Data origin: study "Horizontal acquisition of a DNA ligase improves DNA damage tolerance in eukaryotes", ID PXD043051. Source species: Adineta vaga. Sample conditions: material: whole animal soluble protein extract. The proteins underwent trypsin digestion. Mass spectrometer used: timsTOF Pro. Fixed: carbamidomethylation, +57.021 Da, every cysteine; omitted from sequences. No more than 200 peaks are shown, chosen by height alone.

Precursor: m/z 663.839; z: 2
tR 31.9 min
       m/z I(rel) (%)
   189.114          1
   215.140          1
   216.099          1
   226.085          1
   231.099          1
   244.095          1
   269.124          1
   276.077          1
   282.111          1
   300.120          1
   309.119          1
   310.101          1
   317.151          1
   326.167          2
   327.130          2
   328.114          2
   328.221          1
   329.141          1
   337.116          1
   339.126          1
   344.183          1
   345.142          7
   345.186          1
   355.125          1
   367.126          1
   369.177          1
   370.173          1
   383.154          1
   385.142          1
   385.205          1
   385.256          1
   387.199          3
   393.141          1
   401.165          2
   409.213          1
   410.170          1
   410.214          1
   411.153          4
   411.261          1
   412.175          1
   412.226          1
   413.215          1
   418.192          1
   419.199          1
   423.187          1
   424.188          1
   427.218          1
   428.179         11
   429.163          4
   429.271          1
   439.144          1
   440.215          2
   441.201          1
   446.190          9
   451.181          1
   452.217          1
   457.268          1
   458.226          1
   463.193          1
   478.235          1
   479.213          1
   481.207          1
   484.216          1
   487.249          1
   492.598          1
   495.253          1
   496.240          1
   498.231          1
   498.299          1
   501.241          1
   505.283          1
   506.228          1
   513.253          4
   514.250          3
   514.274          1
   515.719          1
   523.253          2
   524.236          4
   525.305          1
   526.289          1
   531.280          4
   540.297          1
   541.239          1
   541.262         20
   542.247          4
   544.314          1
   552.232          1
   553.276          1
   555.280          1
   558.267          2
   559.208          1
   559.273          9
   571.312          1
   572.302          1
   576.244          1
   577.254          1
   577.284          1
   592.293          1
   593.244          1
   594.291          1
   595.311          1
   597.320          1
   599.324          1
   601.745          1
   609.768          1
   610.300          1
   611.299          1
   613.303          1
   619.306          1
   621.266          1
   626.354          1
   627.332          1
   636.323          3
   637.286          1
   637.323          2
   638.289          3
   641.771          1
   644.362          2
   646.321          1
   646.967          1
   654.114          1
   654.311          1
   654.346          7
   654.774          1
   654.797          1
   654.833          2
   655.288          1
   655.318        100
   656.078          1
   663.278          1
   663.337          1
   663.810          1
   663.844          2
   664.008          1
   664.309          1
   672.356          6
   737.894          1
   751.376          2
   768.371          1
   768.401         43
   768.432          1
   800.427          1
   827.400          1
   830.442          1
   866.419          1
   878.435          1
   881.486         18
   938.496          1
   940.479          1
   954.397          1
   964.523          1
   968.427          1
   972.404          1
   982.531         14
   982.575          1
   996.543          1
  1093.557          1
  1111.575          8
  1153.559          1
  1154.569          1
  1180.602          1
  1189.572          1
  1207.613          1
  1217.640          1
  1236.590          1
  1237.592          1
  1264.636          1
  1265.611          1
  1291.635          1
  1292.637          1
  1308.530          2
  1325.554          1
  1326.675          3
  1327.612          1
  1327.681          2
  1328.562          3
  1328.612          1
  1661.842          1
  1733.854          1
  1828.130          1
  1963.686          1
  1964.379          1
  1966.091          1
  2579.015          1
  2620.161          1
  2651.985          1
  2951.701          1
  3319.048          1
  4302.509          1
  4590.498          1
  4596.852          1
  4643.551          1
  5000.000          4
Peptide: TNETIIPGNPDR (0.99)
PTMs: none | Molecular formula: C55H91N17O21 | Calculated mass: 1325.6575 Da | Explained intensity: 76% | Precursor neutral mass: 1325.663 Da
Explained peaks:
mz,ion
215.14,int TI
216.10,b2+
231.10,int ET
244.10,int NE
269.12,int PGN
327.13,b3-H2O+
328.11,b3-NH3+
344.18,int ETI
345.14,b3+
345.19,int ETI isotope
370.17,y3-NH3+
387.20,y3+
418.19,a4+
419.20,a4+ isotope
428.18,b4-H2O+
429.16,b4-NH3+
446.19,b4+
457.27,int ETII
458.23,int NETI
481.21,int PGNPD
484.22,y4-NH3+
501.24,y4+
531.28,a5+
541.24,y5-NH3+
541.26,b5-H2O+
542.25,b5-NH3+
558.27,y5+
559.27,b5+
638.29,y6-NH3+
644.36,a6+
654.35,b6-H2O+
654.83,parent-H2O++
655.32,y6+
672.36,b6+
751.38,y7-NH3+
768.40,y7+
881.49,y8+
940.48,b9+
964.52,y9-H2O+
982.53,y9+
1093.56,y10-H2O+
1111.58,y10+
1207.61,y11-H2O+
1326.68,parent+
1327.68,parent+ isotope